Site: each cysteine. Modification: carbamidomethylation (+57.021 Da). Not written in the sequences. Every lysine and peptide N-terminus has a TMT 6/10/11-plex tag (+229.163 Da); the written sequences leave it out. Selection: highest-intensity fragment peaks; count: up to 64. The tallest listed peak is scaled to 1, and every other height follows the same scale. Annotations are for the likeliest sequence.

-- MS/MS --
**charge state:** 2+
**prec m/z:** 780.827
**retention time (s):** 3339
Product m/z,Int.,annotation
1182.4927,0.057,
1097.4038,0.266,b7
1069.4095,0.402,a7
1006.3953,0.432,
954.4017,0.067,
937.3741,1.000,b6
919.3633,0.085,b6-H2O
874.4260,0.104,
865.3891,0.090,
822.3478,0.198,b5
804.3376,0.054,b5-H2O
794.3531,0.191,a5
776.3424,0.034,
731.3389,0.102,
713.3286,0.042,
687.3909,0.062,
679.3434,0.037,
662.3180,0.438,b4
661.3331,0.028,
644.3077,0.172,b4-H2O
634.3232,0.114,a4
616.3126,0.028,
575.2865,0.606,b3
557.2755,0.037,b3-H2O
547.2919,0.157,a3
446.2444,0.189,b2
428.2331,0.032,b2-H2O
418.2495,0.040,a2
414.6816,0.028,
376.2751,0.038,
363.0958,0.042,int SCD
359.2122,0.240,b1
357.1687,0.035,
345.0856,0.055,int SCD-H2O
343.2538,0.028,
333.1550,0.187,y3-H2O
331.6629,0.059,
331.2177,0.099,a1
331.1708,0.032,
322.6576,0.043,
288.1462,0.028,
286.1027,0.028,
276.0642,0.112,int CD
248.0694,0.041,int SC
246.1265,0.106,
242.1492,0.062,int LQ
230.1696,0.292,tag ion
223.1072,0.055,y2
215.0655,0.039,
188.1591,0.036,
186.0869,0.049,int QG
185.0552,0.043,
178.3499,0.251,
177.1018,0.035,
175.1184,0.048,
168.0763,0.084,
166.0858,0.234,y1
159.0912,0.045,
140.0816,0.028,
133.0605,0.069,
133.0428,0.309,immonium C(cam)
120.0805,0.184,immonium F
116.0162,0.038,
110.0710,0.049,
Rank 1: ESESCDCLQGF (high)
Mods: only the fixed ones
Molecular formula: C60[13C]4H98N15[15N]O25S2
Calculated mass: 1559.6435 Da
Matched intensity: 72%
Backbone bonds with an ion: 9 of 10
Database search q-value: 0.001
Measured neutral mass: 1559.639 Da
Specificity: one end was not made by the enzyme
Stretches of unproven order: L8-Q9

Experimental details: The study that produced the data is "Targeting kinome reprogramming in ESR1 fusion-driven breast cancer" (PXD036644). The study covers Homo sapiens and Mus musculus. Cryo-pulverized tumors lysed in 8M urea, LysC/trypsin digested, TMT11 labelled, high-pH RP fractionated (96 to 25 fractions); Fe-NTA phosphopeptide enrichment; Easy-nLC 1200 with Orbitrap Fusion Lumos, HCD. Recorded for this sample: material: patient-derived xenograft tumor; clinical group: ER-positive breast cancer; fraction: 04. Proteolysis: trypsin. How were the ions fragmented? By HCD.